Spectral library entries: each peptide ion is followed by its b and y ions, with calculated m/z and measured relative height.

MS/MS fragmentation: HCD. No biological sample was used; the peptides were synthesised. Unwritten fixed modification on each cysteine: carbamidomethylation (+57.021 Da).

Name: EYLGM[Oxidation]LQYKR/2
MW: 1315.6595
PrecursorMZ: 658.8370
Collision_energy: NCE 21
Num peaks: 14
175.1190 22 y(1)
293.1132 46 b(2)
406.1973 13 b(3)
456.2420 17 y(7)^2+
466.2773 24 y(3)
512.7841 100 y(8)^2+
594.3157 71 y(9)^2+
707.4199 21 y(5)
723.3382 5 b(6)
851.3968 7 b(7)
854.4553 7 y(6)
911.4767 71 y(7)
1014.4601 6 b(8)
1024.5608 29 y(8)

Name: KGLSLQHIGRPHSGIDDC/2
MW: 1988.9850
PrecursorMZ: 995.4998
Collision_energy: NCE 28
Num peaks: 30
179.0485 6 y(1)
294.0754 2 y(2)
299.2078 5 b(3)
386.2398 5 b(4)
409.1024 3 y(3)
499.3239 10 b(5)
627.3824 16 b(6)
662.8835 10 b(12)^2+
666.2399 9 y(6)
706.3995 8 b(13)^2+
734.9102 5 b(14)^2+
764.4413 16 b(7)
791.4523 19 b(15)^2+
802.8835 4 y(14)^2+
846.3995 11 y(15)^2+
848.9657 69 b(16)^2+
877.5254 28 b(8)
900.3516 29 y(8)
902.9416 6 y(16)^2+
906.4792 100 b(17)^2+
931.4523 26 y(17)^2+
934.5469 3 b(9)
1056.4528 3 y(9)
1090.6479 24 b(10)
1113.4742 41 y(10)
1226.5582 18 y(11)
1324.7596 7 b(12)
1363.6172 27 y(12)
1491.6758 8 y(13)
1604.7598 4 y(14)

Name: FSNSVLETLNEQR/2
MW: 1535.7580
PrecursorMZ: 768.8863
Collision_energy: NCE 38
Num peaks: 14
175.1190 72 y(1)
303.1775 34 y(2)
349.1506 7 b(3)
432.2201 7 y(3)
436.1827 11 b(4)
535.2511 4 b(5)
546.2631 19 y(4)
659.3471 17 y(5)
760.3948 47 y(6)
889.4374 57 y(7)
1002.5214 100 y(8)
1101.5898 21 y(9)
1188.6219 15 y(10)
1302.6648 7 y(11)

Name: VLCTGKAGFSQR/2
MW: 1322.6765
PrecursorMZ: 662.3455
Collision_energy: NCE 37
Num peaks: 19
175.1190 27 y(1)
213.1598 24 b(2)
303.1775 6 y(2)
373.1904 13 b(3)
390.2096 10 y(3)
397.2194 4 y(7)^2+
425.7301 8 y(8)^2+
476.2540 13 y(9)^2+
537.2780 5 y(4)
556.2693 43 y(10)^2+
594.2994 50 y(5)
612.8113 23 y(11)^2+
665.3365 100 y(6)
730.3916 6 b(7)
793.4315 21 y(7)
850.4530 79 y(8)
934.4815 8 b(9)
951.5007 80 y(9)
1111.5312 69 y(10)